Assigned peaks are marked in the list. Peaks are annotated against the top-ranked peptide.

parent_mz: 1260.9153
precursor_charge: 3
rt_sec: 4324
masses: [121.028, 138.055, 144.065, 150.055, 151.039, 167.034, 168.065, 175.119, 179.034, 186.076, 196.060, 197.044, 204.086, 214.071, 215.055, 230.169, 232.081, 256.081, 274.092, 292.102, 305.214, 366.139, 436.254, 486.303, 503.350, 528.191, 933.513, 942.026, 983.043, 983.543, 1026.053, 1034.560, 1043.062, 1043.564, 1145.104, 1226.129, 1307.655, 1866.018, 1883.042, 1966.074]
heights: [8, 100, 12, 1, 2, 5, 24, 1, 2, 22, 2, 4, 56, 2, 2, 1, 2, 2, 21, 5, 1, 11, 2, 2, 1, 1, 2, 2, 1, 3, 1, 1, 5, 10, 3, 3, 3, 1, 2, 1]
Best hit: unidentified

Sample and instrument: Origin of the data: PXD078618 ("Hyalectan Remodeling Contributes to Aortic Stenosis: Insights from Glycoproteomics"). The origin of the sample is Homo sapiens. The sample: material: aortic valve leaflet; extract: guanidine HCl extract, glycopeptide enriched (HILIC-Z); multiplexed groups: control valve, noncalcified and calcified regions of diseased valve, pooled reference. Proteolysis was carried out with trypsin. How were the spectra acquired? On Orbitrap Ascend, using HCD.